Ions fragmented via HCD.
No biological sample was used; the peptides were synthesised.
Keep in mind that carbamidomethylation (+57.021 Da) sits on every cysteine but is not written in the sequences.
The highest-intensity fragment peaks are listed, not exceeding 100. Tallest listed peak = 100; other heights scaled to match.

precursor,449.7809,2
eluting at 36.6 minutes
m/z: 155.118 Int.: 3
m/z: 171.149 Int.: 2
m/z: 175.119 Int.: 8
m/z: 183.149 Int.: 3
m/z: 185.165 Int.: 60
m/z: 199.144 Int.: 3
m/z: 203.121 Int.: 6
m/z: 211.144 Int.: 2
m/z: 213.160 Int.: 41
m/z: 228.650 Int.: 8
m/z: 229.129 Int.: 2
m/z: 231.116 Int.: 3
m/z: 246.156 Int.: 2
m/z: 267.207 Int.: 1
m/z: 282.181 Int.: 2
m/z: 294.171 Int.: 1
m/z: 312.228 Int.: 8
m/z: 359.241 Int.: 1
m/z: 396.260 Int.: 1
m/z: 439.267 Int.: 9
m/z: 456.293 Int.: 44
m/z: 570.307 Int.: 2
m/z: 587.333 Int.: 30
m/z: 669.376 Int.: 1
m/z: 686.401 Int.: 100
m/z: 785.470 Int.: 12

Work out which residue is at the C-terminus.
Arginine, written R.

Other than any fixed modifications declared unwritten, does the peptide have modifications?
No modification to report.

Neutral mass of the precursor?
897.547 Da. Working: subtract the proton mass 1.00728 from the m/z, then multiply by 2.

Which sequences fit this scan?
IVVMPIAR
Confidence: near certain, 99%

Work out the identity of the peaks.
171.149 (internal VV-CO), 175.119 (y1), 183.149 (internal PI-CO), 185.165 (a2), 199.144 (internal VV), 203.121 (internal VM-CO), 211.144 (internal PI), 213.160 (b2), 228.650 (y4 2+), 229.129 (y2-NH3), 231.116 (internal VM), 246.156 (y2), 282.181 (internal PIA), 294.171 (y5 2+), 312.228 (b3), 359.241 (y3), 439.267 (y4-NH3), 456.293 (y4), 570.307 (y5-NH3), 587.333 (y5), 669.376 (y6-NH3), 686.401 (y6), 785.470 (y7)

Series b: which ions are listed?
b2 and b3.

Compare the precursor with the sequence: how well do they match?
The calculated m/z equals 449.7808; accordingly, the error equals +0.3 ppm.